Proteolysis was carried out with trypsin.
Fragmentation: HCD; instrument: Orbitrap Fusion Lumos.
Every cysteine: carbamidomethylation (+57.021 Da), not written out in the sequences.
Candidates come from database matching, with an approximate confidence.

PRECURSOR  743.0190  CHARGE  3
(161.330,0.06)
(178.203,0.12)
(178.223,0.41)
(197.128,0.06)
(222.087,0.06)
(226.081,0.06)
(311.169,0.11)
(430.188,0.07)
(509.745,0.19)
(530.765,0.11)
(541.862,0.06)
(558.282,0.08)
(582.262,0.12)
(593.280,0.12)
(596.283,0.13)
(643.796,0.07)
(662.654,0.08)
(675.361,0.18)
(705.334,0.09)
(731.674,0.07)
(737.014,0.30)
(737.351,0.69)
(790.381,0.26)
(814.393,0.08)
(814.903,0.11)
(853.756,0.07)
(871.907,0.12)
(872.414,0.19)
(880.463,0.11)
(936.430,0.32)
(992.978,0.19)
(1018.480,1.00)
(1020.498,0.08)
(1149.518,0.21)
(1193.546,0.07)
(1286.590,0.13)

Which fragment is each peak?
mz,ion
675.361,y5+
790.381,y6+ +D
1018.480,y8+ +PM
509.745,y8++
1149.518,y9+ +M
1286.590,y10+ +H
643.796,y10++
814.393,y12++ +K[+114.0429]V
871.907,y13++ +D
936.430,y14++ +E
992.978,y15++ +I
226.081,b2-NH3+
582.262,b5-H2O+
530.765,b8-H2O++
596.283,b9-H2O++
737.014,p-H2O+++
737.351,p-NH3+++
872.414,y13++ iso1

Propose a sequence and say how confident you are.
- QNIEDK[+114.0429]VHMPMDCINIR (prob. 0.99)

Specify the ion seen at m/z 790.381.
That's y6+ at m/z 790.381, in other words the last 6 residues (DCINIR), charge 1+.